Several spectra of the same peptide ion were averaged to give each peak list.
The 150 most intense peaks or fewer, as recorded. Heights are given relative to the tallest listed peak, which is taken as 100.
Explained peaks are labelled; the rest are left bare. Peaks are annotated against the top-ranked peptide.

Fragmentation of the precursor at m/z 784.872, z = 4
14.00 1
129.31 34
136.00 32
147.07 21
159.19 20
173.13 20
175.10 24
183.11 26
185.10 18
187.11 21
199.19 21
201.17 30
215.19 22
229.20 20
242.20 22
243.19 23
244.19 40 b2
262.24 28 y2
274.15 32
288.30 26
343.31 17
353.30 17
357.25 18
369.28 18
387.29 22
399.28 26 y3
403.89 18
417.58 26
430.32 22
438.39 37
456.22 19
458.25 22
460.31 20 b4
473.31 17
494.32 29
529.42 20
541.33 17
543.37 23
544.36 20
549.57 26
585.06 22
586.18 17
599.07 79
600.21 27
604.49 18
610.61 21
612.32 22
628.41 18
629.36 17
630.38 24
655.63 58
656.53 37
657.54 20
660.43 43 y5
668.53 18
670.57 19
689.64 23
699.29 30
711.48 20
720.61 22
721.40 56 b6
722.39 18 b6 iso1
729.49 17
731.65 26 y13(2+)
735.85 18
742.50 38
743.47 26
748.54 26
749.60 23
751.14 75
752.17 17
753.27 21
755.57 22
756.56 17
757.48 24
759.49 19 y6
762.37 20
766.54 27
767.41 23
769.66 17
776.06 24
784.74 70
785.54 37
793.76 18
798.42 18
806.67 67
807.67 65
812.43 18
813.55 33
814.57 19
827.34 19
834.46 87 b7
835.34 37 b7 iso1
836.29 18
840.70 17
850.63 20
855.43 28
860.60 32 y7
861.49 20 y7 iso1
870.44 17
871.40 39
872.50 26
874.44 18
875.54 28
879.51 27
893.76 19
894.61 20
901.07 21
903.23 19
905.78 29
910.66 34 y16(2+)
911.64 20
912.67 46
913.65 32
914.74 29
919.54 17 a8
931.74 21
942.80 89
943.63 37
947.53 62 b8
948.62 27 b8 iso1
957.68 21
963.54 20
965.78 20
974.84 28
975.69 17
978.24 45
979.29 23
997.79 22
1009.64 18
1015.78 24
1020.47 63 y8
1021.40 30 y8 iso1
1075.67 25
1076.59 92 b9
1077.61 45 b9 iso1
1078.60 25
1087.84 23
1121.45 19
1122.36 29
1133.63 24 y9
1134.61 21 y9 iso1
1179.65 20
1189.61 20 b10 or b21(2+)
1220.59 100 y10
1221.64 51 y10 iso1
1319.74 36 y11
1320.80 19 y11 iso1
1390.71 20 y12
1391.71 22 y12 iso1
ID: SRDTTC(cam)LLELQDNEAAVSIC(cam)TVNFHDK
Match probability: 0.99
Modified residues: carbamidomethylation on C6 and carbamidomethylation on C20
Molecular formula: C130H210N38O48S2
Intensity explained: 27%
Order not fixed by the main ion series: S1-R2, D3-T4, T5-C6, L10-Q11, D12-E14, N23-F24, D26-K27

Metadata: Organism: Zea mays. The technique used to fragment the peptides was HCD. Fragments were measured at unit resolution, so match them within 0.5 m/z.